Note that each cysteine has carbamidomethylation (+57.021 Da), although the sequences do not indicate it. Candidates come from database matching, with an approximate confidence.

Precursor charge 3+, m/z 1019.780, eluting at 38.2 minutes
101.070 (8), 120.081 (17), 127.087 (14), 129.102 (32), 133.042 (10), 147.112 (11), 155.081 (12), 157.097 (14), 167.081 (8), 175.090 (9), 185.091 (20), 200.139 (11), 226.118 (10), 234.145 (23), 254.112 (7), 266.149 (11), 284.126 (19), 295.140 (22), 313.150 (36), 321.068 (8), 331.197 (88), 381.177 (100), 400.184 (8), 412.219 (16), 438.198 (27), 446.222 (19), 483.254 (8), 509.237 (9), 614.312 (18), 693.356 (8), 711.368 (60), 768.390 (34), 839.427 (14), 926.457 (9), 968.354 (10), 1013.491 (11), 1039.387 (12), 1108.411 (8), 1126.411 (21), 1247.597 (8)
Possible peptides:
1. AKMDMCCAASPSQVAMASFSSAGPPADPSK, probability 99%
PTMs: only the fixed ones
Calculated mass: 3056.3170 Da
Stretches of unproven order: A1-K2, M3-A8, P11-A17, S18-F19, P25-A26
Fragment ions:
mz,ion
101.070,imm(Q)
120.081,imm(F)
127.087,int. GP-28
129.102,y1-18
133.042,imm(C(cam))
147.112,y1
155.081,int. GP
157.097,y3-18^2
167.081,int. SP-18
185.091,int. SP
200.139,b2
226.118,int. AGP
234.145,y2
266.149,int. PPA
284.126,int. PAD
295.140,int. PSQ-18
313.150,int. PSQ
321.068,int. CC
331.197,y3
381.177,int. PPAD
400.184,int. SPSQ
412.219,int. PSQV
446.222,y4
483.254,int. PSQVA
614.312,y6
693.356,y7-18
711.368,y7
768.390,y8
839.427,y9
926.457,y10
968.354,b8
1013.491,y11
1039.387,b9
1108.411,b10-18
1126.411,b10
1247.597,y13

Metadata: Sample conditions: run type: standard. The spectra were recorded with HCD fragmentation. These are synthetic peptides, not a digest.